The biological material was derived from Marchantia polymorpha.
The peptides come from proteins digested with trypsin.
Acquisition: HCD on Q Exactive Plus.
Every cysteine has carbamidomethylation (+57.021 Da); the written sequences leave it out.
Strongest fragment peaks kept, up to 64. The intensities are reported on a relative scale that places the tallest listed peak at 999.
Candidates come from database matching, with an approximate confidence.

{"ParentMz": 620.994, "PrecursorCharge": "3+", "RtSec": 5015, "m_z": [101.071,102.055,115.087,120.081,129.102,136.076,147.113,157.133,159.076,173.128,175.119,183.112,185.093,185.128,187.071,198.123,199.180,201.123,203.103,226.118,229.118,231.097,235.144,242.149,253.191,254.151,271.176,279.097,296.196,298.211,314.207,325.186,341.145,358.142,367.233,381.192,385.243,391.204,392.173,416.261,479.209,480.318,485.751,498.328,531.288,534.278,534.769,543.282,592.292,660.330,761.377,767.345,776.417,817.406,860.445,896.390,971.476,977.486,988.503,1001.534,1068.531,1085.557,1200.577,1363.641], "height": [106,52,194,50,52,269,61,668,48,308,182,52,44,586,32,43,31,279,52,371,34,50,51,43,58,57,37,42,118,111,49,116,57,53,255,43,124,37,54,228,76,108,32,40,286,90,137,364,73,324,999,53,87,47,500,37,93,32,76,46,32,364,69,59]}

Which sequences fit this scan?
- ALLSIYDPQVTEDQIR | confident, 99%

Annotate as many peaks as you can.
immonium Q 101.07 | immonium E 102.06 | immonium Y 136.08 | a2 157.13 | internal LS-CO 173.13 | y1 175.12 | internal LS-H2O 183.11 | b2 185.13 | internal PQ-CO 198.12 | internal LS 201.12 | internal TE-CO 203.10 | internal PQ 226.12 | internal TE 231.10 | internal QI 242.15 | y2-NH3 271.18 | internal YD 279.10 | internal LLS-H2O 296.20 | b3 298.21 | internal LLS 314.21 | internal PQV 325.19 | internal DPQ 341.15 | b4-H2O 367.23 | y6²⁺ 381.19 | b4 385.24 | y3 416.26 | internal SIYD 479.21 | b5-H2O 480.32 | y8-H2O²⁺ 485.75 | b5 498.33 | y4 531.29 | y9-H2O²⁺ 534.28 | y9-NH3²⁺ 534.77 | y9²⁺ 543.28 | y5 660.33 | y6 761.38 | b7 776.42 | y7 860.45 | y8-NH3 971.48 | y8 988.50 | b9 1001.53 | y9-NH3 1068.53 | y9 1085.56 | y10 1200.58 | y11 1363.64

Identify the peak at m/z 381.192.
That's y6²⁺ at m/z 381.192, in other words the last 6 residues (TEDQIR), charge 2+.